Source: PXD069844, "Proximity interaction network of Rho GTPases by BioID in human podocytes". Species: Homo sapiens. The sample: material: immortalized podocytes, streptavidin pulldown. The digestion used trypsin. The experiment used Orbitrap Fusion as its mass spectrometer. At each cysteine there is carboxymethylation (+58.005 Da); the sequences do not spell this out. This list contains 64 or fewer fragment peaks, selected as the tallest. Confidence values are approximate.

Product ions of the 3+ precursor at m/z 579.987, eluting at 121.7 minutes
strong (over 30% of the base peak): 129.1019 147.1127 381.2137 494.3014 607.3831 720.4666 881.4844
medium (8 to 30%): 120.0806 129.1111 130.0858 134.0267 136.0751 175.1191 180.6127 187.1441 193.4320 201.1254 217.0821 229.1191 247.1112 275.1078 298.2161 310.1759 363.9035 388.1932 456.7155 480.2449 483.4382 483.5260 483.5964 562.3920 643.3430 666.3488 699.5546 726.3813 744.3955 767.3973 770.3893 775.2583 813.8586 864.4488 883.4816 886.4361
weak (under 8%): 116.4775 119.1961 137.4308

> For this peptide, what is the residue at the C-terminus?
Lysine (K)

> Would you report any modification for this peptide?
No reportable modification.

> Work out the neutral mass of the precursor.
Subtract 1.00728 from the m/z and multiply the result by 3: 1736.939 Da.

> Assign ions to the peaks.
y_1 +K: 147.1127
y_2 +Y: 310.1759
y_3 +A: 381.2137
y_4 +L: 494.3014
y_5 +L: 607.3831
y_6 +L: 720.4666
y_7 +C: 881.4844
b_6: 643.3430
b_7 +T: 744.3955
y_1-H2O: 129.1019
y_1-NH3: 130.0858
y_7-NH3: 864.4488
b_7-H2O: 726.3813
internal-SL: 201.1254
internal-IC-CO: 247.1112
internal-IC: 275.1078
internal-LLA: 298.2161
internal-ICL: 388.1932
immonium Y: 136.0751

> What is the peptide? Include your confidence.
GKQSLETICLLLAYK, probability 99%

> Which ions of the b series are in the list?
b6 and b7.